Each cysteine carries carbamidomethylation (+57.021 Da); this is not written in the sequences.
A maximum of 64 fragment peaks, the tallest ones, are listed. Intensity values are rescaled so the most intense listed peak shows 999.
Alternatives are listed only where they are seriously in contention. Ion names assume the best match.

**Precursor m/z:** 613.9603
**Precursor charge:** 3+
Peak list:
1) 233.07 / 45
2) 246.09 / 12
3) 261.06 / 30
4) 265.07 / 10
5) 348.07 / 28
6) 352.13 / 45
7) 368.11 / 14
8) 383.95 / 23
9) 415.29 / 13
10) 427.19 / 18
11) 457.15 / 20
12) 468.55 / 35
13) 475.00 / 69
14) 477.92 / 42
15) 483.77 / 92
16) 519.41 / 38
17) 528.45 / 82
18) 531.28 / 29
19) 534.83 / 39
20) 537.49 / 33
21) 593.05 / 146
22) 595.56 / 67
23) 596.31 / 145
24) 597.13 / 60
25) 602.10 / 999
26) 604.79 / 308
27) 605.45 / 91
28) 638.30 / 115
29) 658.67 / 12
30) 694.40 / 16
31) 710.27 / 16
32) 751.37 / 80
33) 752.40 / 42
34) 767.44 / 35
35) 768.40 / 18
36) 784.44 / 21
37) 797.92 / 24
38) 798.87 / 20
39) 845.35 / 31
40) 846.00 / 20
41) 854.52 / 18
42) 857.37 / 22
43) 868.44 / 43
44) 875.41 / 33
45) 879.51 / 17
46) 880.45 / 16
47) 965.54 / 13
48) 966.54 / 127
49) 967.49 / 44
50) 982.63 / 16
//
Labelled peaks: {"528.45": "b11-18(2+)", "537.49": "b11(2+)", "593.05": "b12-18(2+)", "602.10": "b12(2+)", "638.30": "y5", "767.44": "y6", "768.40": "y6 isotope", "784.44": "b8", "845.35": "b16(2+)", "868.44": "y7"}
Best hit: HSLNSSSASTTEPDFQK(+4) - 75%
Observed mass: 1838.859 Da

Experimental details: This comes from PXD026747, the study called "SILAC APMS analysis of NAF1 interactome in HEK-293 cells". The sample was sourced from Homo sapiens. Sample details: strain: Flp-In T-REx 293; material: cells; time: 3 h induction. The proteins were cleaved with trypsin. Which instrument? LTQ Orbitrap Elite. Fragment m/z values are accurate only to about 0.5.